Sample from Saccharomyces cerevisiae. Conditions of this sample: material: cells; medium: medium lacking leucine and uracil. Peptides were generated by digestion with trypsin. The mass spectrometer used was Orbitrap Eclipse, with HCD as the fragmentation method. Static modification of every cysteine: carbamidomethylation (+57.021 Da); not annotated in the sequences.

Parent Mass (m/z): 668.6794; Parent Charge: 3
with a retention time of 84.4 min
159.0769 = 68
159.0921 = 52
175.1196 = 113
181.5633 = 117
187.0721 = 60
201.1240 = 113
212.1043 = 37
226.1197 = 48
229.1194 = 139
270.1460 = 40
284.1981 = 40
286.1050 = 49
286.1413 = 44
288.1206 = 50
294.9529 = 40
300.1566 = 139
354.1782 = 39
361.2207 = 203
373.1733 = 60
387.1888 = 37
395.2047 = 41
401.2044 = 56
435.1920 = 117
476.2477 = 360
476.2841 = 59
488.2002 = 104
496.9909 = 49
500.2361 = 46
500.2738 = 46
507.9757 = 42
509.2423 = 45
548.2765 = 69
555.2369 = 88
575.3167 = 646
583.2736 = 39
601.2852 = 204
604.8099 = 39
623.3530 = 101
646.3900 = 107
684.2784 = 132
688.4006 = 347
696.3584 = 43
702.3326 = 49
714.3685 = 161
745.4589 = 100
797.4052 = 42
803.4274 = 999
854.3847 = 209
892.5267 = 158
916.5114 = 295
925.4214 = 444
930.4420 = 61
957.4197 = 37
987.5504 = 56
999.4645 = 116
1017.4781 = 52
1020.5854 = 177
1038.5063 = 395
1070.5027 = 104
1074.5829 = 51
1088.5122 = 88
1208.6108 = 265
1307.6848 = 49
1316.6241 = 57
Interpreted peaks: 175.1196 = y1, 361.2207 = y3, 476.2477 = y4, 575.3167 = y5, 688.4006 = y6, 803.4274 = y7, 916.5114 = y8, 987.5504 = y9, 1074.5829 = y10, 229.1194 = b2, 601.2852 = b5, 714.3685 = b6, 930.4420 = b8, 1017.4781 = b9, 509.2423 = b9^2, 1088.5122 = b10, 1316.6241 = b12, 583.2736 = b5-H2O, 696.3584 = b6-H2O, 797.4052 = b7-H2O, 999.4645 = b9-H2O, 500.2361 = b9-H2O^2, 1070.5027 = b10-H2O, 201.1240 = a2, 159.0769 = internal-SA, 284.1981 = internal-K[Acetyl]L, 286.1413 = internal-DK[Acetyl], 300.1566 = internal-AID, 373.1733 = internal-SDK[Acetyl], 387.1888 = internal-DSAI, 401.2044 = internal-VDSV, 488.2002 = internal-DSDK[Acetyl], 500.2738 = internal-DK[Acetyl]LT
Putative peptide: IDSDK[Acetyl]LTDSAIDIVDSVR
How sure: 0.98
Modifications: acetylation on K5; Chemical formula: C84H142N22O34; Calculated monoisotopic mass: 2003.0059 Da; Error: +5.2 ppm; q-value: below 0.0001; Precursor neutral mass: 2003.016 Da; Residues the ladder does not order: I1-D2, S3-K5, T7-D8, S16-V17